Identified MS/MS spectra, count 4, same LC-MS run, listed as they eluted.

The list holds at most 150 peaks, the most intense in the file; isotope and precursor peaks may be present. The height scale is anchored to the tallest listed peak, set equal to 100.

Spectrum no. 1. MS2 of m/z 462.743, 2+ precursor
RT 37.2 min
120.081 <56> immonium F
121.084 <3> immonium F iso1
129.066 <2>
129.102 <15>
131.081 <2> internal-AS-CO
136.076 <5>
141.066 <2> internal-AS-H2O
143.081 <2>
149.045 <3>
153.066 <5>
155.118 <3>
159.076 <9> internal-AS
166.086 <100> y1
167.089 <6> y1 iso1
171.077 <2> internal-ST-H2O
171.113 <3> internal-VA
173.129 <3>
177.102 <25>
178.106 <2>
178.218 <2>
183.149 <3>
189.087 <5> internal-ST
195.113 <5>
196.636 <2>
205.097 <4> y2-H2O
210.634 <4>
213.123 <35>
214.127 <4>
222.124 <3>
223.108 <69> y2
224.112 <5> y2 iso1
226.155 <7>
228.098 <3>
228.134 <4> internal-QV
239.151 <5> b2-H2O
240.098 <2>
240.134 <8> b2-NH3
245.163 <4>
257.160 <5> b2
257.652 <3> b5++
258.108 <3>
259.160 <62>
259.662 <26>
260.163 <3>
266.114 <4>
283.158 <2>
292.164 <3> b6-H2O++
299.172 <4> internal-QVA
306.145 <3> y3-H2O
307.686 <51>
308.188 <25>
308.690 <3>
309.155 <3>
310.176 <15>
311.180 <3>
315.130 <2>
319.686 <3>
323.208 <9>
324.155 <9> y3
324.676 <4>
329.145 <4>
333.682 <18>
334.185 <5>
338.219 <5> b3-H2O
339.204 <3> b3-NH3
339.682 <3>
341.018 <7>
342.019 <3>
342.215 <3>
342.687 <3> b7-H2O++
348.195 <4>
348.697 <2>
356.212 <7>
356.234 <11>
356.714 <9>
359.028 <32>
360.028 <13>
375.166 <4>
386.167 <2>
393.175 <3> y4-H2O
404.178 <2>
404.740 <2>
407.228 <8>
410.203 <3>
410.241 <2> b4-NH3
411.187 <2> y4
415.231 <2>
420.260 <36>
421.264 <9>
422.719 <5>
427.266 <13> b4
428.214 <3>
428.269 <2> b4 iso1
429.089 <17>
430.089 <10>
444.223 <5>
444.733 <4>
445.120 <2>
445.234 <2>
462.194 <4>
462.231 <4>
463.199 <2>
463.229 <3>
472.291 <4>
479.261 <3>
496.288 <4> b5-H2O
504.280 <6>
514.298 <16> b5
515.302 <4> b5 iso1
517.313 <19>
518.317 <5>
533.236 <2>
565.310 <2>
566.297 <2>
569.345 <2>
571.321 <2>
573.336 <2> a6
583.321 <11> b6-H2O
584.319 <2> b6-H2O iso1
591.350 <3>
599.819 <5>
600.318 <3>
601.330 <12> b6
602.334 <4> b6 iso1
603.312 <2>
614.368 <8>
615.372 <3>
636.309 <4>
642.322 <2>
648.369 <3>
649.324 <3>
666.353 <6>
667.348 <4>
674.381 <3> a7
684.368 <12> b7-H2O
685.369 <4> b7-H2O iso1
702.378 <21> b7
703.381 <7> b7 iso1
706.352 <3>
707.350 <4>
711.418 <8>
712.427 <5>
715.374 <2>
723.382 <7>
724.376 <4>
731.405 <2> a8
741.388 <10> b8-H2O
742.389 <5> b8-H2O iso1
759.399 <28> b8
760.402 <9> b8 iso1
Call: KQVASSTGF - almost certain, 99%
Probable co-eluting peptide: KPPPPPPPP [z=2] - 213.123 y2, 226.155 b2, 310.176 y3, 323.208 b3, 407.228 y4, 420.260 b4, 504.280 y5, 517.313 b5, 614.368 b6, 711.418 b7

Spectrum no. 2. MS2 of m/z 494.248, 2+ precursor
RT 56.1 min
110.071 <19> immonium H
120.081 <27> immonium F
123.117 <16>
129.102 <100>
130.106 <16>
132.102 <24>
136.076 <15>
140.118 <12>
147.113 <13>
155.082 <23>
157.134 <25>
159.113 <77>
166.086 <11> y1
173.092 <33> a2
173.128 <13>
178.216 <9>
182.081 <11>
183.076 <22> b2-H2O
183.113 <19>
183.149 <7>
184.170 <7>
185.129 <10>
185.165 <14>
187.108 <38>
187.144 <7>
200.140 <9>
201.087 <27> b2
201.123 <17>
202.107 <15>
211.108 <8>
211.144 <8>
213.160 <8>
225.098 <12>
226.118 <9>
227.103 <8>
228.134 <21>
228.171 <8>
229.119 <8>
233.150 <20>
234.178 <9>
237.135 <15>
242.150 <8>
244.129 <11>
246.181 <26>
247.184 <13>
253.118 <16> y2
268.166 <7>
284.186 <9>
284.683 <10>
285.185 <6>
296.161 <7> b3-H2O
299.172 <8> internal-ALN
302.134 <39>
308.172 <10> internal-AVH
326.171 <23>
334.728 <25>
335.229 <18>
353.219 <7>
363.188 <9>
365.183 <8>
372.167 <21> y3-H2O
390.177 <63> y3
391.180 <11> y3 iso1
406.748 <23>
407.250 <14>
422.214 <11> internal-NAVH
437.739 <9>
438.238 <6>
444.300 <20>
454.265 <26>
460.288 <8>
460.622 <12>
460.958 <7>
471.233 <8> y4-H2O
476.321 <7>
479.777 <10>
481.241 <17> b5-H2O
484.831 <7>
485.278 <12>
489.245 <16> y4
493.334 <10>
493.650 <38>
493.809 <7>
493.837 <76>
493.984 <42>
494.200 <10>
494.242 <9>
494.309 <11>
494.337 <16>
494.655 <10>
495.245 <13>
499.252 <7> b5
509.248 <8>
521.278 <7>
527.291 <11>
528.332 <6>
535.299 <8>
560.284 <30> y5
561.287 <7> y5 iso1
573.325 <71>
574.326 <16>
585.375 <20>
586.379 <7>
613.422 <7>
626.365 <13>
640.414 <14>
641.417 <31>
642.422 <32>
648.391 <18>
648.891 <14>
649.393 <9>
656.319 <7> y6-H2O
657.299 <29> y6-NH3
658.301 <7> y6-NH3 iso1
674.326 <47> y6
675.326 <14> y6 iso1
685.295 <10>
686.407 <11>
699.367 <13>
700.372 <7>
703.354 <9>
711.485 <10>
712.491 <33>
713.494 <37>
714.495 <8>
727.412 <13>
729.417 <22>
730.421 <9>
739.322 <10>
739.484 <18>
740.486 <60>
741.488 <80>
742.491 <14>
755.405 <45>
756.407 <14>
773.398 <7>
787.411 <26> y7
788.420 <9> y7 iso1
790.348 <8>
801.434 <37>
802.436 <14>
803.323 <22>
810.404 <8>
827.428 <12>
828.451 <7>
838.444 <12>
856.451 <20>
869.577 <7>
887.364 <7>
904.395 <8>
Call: EALNAVHSF - almost certain, 99%

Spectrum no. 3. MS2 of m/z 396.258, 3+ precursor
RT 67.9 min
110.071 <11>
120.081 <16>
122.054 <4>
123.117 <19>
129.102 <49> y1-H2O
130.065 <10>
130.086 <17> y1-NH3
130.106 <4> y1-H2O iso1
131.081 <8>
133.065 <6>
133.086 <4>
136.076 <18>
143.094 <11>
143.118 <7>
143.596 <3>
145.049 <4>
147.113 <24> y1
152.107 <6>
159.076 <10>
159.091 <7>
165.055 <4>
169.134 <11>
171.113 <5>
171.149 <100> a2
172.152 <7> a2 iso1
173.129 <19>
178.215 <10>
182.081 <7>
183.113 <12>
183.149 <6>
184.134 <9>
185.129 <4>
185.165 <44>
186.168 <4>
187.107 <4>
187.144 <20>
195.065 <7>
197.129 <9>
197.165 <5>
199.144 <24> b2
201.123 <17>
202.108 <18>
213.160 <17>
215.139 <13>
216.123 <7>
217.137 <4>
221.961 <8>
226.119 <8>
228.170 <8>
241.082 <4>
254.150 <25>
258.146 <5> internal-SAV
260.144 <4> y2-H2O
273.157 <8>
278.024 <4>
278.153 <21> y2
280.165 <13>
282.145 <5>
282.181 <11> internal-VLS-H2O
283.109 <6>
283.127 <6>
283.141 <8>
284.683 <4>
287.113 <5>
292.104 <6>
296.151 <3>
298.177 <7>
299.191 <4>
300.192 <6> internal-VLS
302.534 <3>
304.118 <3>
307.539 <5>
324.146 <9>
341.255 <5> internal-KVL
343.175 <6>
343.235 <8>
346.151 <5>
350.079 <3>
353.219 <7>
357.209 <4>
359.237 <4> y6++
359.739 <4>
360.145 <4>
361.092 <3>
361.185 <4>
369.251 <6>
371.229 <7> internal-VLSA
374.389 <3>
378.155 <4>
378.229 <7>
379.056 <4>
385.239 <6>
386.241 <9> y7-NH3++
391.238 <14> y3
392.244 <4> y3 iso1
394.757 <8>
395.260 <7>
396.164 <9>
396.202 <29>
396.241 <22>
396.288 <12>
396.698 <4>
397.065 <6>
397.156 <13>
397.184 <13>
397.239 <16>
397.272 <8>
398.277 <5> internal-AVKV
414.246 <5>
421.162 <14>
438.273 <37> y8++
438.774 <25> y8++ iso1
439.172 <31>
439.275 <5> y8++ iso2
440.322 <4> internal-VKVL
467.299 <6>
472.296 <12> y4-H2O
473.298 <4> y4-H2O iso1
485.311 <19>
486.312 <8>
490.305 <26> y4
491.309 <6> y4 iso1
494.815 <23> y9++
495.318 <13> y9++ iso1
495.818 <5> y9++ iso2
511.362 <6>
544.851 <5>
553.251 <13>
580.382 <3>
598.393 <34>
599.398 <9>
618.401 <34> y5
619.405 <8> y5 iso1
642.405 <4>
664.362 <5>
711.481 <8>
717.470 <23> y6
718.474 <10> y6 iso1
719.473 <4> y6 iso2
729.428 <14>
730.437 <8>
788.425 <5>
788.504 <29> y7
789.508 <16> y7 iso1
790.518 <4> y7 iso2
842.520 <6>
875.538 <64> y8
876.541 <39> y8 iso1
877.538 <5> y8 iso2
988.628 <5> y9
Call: VVLSAVKVLMK - almost certain, 99%

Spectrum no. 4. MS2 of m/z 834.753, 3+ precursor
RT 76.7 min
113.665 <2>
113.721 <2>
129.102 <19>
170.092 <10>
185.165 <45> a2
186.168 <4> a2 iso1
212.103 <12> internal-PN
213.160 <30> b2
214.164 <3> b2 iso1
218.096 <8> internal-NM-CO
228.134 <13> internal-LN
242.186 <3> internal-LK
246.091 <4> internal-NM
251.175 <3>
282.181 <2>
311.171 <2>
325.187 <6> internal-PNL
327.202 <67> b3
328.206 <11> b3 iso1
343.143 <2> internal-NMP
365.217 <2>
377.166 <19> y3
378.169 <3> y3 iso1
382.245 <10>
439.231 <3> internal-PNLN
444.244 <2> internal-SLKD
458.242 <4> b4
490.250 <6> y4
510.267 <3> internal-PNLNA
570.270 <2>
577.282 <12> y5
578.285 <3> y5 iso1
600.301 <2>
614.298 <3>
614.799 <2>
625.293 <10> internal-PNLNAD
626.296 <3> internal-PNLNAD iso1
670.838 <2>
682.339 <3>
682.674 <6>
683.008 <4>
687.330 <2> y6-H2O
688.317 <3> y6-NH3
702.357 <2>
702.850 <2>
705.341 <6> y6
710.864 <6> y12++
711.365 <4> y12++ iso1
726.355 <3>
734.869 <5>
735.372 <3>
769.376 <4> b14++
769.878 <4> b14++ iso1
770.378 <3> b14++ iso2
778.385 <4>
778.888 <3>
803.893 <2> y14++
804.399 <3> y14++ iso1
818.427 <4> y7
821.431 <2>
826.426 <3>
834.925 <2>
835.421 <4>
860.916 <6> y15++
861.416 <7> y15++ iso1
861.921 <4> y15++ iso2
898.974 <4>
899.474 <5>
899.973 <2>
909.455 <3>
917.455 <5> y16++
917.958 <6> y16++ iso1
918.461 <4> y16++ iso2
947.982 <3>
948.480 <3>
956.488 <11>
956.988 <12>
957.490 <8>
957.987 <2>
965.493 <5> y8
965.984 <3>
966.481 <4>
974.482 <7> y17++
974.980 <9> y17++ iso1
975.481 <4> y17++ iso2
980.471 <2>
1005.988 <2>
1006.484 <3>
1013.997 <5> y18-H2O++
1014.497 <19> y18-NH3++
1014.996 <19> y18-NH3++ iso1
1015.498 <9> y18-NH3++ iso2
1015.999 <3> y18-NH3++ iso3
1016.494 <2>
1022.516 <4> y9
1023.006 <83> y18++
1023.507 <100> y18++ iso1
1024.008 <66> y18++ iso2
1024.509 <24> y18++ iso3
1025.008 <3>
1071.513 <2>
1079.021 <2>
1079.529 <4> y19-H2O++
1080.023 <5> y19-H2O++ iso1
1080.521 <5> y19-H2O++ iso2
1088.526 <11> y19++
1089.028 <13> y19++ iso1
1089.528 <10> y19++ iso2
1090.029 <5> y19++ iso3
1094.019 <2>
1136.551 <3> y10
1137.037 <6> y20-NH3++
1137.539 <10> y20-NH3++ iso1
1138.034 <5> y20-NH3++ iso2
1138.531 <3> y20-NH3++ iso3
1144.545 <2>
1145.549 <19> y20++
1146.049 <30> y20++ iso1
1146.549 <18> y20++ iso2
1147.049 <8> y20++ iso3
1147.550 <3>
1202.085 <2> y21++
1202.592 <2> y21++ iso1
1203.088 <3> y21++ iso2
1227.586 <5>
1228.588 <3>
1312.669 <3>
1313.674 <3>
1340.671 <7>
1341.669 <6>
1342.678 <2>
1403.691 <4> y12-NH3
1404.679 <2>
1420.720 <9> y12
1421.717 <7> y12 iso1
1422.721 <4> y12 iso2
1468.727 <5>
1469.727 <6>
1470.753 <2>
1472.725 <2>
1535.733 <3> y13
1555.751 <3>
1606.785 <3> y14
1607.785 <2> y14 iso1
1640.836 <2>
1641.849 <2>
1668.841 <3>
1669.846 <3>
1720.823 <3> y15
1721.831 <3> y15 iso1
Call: VLNMPNLNADQRNGFIQSLKDD - almost certain, 99%

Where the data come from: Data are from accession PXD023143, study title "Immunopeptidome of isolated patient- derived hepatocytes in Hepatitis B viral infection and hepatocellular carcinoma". The sample was obtained from Homo sapiens. The peptides were not produced by a protease digestion step. The instrument in this experiment was Orbitrap Fusion Lumos; ions were fragmented by HCD.